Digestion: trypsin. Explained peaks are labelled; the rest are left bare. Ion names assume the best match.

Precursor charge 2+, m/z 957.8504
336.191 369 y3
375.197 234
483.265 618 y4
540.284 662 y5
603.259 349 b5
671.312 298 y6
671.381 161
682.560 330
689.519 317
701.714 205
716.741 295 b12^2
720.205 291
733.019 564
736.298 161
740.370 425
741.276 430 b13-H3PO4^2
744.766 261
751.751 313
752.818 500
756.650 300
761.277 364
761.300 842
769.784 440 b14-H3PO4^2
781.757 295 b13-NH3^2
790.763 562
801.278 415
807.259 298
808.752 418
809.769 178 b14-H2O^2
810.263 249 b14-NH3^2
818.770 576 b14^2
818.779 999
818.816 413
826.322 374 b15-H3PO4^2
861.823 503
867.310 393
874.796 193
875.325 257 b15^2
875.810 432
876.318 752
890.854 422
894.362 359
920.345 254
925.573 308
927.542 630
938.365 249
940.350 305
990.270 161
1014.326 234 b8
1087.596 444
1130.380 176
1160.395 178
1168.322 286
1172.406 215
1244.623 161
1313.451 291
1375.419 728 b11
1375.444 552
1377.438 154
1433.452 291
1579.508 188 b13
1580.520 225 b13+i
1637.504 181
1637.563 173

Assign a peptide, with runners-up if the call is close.
- KEESEES[+79.9663]DDDMGFGLF	probable
- KEES[+79.9663]EESDDDMGFGLF	unlikely
These differ only in where the modification sits.

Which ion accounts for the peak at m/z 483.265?
The peak at m/z 483.265 is assigned to y4, which represents the last 4 residues (FGLF), charge 1+.

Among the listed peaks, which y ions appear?
y3, y4, y5 and y6.

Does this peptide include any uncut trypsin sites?
The count is 1, after K1.

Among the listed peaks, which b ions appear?
b5, b8, b11, b12, b13, b14 and b15.